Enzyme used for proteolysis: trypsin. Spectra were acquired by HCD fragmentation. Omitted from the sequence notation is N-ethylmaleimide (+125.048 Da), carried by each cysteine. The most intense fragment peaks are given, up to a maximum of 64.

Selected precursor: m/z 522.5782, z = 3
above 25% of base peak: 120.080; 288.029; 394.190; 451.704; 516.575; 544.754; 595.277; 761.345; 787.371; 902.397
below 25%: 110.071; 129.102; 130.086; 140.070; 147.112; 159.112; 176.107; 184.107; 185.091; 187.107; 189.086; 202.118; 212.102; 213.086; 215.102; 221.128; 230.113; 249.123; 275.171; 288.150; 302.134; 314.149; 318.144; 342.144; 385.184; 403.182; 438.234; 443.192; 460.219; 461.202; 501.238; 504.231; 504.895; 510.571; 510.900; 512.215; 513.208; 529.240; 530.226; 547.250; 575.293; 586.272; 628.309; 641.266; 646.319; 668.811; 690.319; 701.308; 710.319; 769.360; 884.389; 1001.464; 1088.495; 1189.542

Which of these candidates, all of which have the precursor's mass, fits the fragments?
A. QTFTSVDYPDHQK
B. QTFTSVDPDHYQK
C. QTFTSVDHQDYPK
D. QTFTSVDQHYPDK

B; QTFTSVDPDHYQK. Number of matched b and y ions: 15 for A, 18 for B, 14 for C and 14 for D.

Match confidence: secure
What each peak is: {"110.071": "immonium H", "120.080": "immonium F", "129.102": "y1-H2O+", "130.086": "y1-NH3+", "147.112": "y1+", "159.112": "SV-CO internal", "187.107": "SV internal", "189.086": "TS internal", "202.118": "a2+", "212.102": "b2-H2O+", "213.086": "b2-NH3+", "215.102": "VD internal", "221.128": "TF-CO internal", "230.113": "b2+", "249.123": "TF internal", "275.171": "y2+", "288.150": "y4++", "302.134": "SVD internal", "385.184": "y6-H2O++", "394.190": "y6++", "403.182": "TSVD internal", "438.234": "y3+", "443.192": "y7-NH3++", "451.704": "y7++", "460.219": "b4-H2O+", "461.202": "b4-NH3+", "501.238": "y8++", "513.208": "PDHY internal", "516.575": "parent-H2O+++", "544.754": "y9++", "547.250": "b5-H2O+", "575.293": "y4+", "586.272": "y10-H2O++", "595.277": "y10++", "641.266": "PDHYQ internal", "646.319": "b6-H2O+", "668.811": "y11++", "690.319": "y5+", "701.308": "b12-H2O++", "761.345": "b7-H2O+", "769.360": "y6-H2O+", "787.371": "y6+", "884.389": "y7-H2O+", "902.397": "y7+", "1001.464": "y8+", "1088.495": "y9+", "1189.542": "y10+"}